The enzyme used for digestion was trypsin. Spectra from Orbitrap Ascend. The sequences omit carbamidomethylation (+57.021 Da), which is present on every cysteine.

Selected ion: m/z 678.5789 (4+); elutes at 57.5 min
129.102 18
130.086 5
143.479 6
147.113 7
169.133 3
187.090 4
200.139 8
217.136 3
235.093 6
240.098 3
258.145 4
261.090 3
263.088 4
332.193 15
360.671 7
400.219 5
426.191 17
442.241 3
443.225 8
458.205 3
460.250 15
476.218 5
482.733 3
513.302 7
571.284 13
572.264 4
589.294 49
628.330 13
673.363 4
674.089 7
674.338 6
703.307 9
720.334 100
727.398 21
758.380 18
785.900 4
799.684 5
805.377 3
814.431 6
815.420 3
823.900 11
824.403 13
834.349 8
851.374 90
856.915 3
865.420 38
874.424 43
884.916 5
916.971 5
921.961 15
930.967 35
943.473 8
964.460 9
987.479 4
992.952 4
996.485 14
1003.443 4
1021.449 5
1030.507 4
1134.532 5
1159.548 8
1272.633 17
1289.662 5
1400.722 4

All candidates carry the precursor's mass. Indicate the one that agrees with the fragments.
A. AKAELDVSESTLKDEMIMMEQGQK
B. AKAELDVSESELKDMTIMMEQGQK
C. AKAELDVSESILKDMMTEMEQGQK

B

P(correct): 0.99
Peak labels: 720.334 (y_6), 851.374 (y_7), 589.294 (y_5), 874.424 (b_16++), 865.420 (b_16-H2O++), 930.967 (b_17++), 727.398 (b_7), 129.102 (y_1-H2O), 758.380 (b_14++), 1272.633 (b_12), 426.191 (y_7++), 332.193 (y_3), 921.961 (b_17-H2O++), 460.250 (y_4), 996.485 (b_18++), 628.330 (b_6), 571.284 (y_5-H2O), 824.403 (b_15++ M+1), 823.900 (b_15++), 964.460 (y_8), 703.307 (y_6-NH3), 1159.548 (b_11), 200.139 (b_2), 943.473 (b_9), 834.349 (y_7-NH3), 443.225 (y_4-NH3), 360.671 (y_6++), 147.113 (y_1), 513.302 (b_5), 814.431 (b_8), 235.093 (int MM-CO), 884.916 (y_15++), 476.218 (int KDMT), 130.086 (y_1-NH3), 400.219 (b_4), 987.479 (b_18-H2O++), 1030.507 (b_10), 572.264 (y_5-NH3), 992.952 (y_17++), 258.145 (y_2-NH3), 263.088 (int MM), 1400.722 (b_13), 482.733 (y_8++), 261.090 (int ME), 442.241 (y_4-H2O)